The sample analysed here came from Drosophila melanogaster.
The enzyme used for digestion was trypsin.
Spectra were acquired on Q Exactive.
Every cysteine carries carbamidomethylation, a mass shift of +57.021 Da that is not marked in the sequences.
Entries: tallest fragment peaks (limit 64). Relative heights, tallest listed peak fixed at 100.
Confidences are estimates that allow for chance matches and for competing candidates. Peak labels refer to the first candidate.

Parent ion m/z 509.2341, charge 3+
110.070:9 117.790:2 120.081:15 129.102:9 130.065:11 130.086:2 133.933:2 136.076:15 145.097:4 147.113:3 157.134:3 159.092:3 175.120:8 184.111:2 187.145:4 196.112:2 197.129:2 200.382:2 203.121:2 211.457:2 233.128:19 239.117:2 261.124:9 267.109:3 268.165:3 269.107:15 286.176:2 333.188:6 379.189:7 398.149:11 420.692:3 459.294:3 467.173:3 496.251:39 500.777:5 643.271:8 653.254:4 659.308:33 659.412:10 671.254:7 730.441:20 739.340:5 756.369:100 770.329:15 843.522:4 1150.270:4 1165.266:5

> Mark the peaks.
y6+	756.369
y4+	496.251
y5+	659.308
internal PY-CO	233.128
b6+	770.329
Imm-Y	136.076
b2+	269.107
b3+	398.149
internal PY	261.124
Imm-H	110.070
y1+	175.120
b5+	671.254
y3+	333.188
y6-NH3+	739.340
b5-H2O+	653.254
internal HE	267.109
b4-H2O+	467.173
Imm-W	159.092
internal VP	197.129

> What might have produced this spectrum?
MHESWVPYYASR
Assignment confidence: 99%
Next best: n/a